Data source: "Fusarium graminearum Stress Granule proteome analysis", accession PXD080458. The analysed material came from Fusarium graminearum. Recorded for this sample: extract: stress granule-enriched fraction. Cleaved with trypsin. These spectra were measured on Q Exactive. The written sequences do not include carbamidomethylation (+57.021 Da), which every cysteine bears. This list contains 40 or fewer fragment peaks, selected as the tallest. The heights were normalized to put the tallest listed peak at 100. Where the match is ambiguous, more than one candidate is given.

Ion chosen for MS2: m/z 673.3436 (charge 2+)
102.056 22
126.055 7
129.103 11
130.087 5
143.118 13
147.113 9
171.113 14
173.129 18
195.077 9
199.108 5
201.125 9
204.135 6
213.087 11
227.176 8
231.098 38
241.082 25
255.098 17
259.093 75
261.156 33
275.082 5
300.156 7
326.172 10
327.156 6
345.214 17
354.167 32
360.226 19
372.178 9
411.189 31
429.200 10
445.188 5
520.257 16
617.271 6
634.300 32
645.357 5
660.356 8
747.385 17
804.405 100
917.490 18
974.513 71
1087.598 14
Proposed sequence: EEIGLGLNCVGGK - secure, 99%
Mods: only the fixed ones; Formula: C56H96N16O20S; Calculated monoisotopic mass: 1344.6708 Da; Intensity explained: 83%; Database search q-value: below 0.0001; Neutral mass: 1344.673 Da
What each peak is:
- 102.056: a1
- 129.103: y1-H2O
- 130.087: y1-NH3
- 143.118: int(IG-CO)
- 147.113: y1
- 171.113: int(IG)
- 204.135: y2
- 231.098: a2
- 241.082: b2-H2O
- 259.093: b2
- 261.156: y3
- 275.082: int(NC)
- 300.156: int(EIG)
- 354.167: b3-H2O
- 360.226: y4
- 372.178: b3
- 411.189: b4-H2O
- 429.200: b4
- 445.188: int(GLNC)
- 520.257: y5
- 617.271: y6-NH3
- 634.300: y6
- 747.385: y7
- 804.405: y8
- 917.490: y9
- 974.513: y10
- 1087.598: y11